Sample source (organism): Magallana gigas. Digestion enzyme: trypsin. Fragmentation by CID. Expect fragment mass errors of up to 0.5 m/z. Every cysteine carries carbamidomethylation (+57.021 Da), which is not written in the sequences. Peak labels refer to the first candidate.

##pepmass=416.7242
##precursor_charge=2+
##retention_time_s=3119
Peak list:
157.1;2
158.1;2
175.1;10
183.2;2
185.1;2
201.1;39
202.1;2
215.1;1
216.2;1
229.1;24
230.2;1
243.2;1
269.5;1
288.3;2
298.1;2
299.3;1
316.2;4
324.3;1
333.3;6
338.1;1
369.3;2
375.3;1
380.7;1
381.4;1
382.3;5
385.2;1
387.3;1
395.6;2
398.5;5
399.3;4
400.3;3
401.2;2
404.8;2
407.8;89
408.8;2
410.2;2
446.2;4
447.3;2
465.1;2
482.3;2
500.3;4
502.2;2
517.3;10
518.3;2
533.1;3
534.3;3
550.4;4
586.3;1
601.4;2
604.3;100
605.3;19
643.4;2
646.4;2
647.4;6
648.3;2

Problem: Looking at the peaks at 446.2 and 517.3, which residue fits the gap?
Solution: Peak-to-peak difference 71.1; matches alanine (A), residue mass 71.0.

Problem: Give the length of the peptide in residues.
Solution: It contains 8 residues.

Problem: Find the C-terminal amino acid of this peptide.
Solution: Residue: lysine (K).

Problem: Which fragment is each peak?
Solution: 201.1 = a2; 229.1 = b2; 298.1 = b3-H2O; 333.3 = y3; 369.3 = b4-H2O; 407.8 = p-H2O++; 446.2 = y4; 482.3 = b5-H2O; 517.3 = y5; 518.3 = y5 iso1; 604.3 = y6; 605.3 = y6 iso1

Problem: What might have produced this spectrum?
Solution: DLSALGEK 95%

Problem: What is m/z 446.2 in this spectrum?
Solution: The ion y4 gives the peak at m/z 446.2; it corresponds to the last 4 residues (LGEK), charge 1+.

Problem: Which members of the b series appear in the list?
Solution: b2.

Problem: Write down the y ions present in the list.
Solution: y3, y4, y5 and y6.